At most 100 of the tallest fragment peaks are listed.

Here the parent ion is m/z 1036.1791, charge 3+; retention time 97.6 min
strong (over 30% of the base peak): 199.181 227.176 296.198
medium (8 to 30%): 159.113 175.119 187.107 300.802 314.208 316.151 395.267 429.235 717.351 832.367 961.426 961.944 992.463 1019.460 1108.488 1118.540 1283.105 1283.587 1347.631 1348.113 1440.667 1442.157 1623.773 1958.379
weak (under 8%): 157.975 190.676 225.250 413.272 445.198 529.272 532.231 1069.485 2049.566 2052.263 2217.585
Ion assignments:
SV-CO internal	159.113
y1	175.119
SV internal	187.107
a2	199.181
b2	227.176
b3-H2O	296.198
b3	314.208
SVE internal	316.151
b4-H2O	395.267
b4	413.272
ISVE internal	429.235
y5	529.272
y7	717.351
y8	832.367
y9	961.426
y16²⁺	961.944
y17²⁺	1019.460
y10	1108.488
y19²⁺	1118.540
y22²⁺	1283.105
y23²⁺	1347.631
y25²⁺	1440.667
Call: LISVETDIVVDHYKEEKFEDTSPAGER - 99%
Chemical formula: C136H212N34O49
Error: +0.4 ppm
Intensity explained: 76%
Cleavages seen: 13 of 26
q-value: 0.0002
Order taken from the database: T6-I8, H12-K17, T21-S22, P23-E26

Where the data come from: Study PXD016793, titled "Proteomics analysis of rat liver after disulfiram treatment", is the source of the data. In terms of species, the sample is from Rattus norvegicus. Experimental condition: strain: Sprague-Dawley; material: liver; treatment: none (standard diet alone); dose: 0 mg/kg body weight; medium: standard diet; time: 12 weeks. Enzyme: trypsin. How were the spectra acquired? On Q Exactive, using HCD.